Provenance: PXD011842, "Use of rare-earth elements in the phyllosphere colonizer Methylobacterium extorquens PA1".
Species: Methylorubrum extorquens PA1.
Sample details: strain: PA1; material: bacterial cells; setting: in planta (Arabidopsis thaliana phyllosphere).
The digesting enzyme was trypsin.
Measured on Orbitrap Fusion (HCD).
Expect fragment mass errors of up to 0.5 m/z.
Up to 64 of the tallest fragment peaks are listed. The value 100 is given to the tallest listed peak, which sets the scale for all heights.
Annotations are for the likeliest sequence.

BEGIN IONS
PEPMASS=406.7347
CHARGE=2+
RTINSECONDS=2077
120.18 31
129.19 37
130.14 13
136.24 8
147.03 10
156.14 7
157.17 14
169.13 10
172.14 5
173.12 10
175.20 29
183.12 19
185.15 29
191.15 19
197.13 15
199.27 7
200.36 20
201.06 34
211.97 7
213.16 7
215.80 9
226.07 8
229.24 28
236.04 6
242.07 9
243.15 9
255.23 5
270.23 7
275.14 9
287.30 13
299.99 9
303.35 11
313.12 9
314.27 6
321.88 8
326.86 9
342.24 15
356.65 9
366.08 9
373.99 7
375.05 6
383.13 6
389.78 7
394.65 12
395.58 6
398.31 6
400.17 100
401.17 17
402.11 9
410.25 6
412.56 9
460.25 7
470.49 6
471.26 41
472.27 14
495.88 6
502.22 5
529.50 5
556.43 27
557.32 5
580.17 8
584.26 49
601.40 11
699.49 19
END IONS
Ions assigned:
  400.17 y4
  584.26 y6
  471.26 y5
  201.06 a2 or y4²⁺
  175.20 y1
  229.24 b2
  699.49 y7
  401.17 y4 iso1
  342.24 b3
  472.27 y5 iso1
  157.17 y1-H2O
  303.35 y3
ID: LDLAPAGR
How sure: 0.99
Alternative assignments: none
Mods: none | Elemental formula: C35H61N11O11 | Precursor error: -0.4 ppm | Intensity explained: 41% | Measured neutral mass: 811.455 Da | Residues the ladder does not order: A6-G7